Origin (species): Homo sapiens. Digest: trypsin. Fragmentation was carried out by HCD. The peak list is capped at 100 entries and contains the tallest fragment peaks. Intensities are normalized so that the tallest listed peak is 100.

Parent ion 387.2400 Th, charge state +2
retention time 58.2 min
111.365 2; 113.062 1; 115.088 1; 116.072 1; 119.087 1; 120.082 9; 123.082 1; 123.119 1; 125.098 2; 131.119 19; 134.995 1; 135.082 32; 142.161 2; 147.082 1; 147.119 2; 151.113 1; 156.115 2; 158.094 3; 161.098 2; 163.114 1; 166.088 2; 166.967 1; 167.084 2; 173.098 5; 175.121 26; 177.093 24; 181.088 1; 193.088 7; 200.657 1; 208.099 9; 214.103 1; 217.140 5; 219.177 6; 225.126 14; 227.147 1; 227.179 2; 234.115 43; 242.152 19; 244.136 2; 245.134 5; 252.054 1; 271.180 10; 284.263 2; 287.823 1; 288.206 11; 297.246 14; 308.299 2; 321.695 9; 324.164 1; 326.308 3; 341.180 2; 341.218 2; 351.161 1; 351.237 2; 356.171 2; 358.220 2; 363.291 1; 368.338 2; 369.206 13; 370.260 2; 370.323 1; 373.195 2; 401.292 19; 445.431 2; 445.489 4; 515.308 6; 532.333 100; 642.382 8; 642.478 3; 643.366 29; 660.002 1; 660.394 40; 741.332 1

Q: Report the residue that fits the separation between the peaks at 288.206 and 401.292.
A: Subtraction gives 113.086, which matches the residue mass of leucine or isoleucine (L/I) (113.084).

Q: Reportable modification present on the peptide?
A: The answer is no.

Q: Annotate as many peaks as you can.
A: {"y1-17": 158.094, "y1": 175.121, "int. ML-28": 217.140, "b2-17": 225.126, "int. LL": 227.179, "b2": 242.152, "int. ML": 245.134, "y2-17": 271.180, "y2": 288.206, "b3-17": 356.171, "int. MLL": 358.220, "b3": 373.195, "y3": 401.292, "y4-17": 515.308, "y4": 532.333, "y5-17": 643.366, "y5": 660.394}

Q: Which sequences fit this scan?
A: IQMLLR 0.95